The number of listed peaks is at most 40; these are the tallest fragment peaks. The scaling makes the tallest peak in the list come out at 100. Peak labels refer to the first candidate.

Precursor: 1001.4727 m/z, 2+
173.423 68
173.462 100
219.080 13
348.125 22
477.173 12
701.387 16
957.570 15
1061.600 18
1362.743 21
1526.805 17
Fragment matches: 219.080 [b2]; 348.125 [b3]; 477.173 [b4]; 701.387 [y6-17]
Sequences that fit:
1. M[+15.9949]AEEYTTVDLDQKDISK | 0.60
Measured neutral mass: 2000.931 Da

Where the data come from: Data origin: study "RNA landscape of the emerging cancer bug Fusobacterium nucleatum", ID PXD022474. The sample material stems from Fusobacterium nucleatum subsp. nucleatum ATCC 23726. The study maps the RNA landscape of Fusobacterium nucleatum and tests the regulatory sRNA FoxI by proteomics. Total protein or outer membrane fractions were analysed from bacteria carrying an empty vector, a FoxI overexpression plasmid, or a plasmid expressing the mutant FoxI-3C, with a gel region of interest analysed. Sample conditions: strain: ATCC 23726. The protein sample was treated with trypsin for digestion. MS/MS on Orbitrap Fusion, fragmentation by HCD.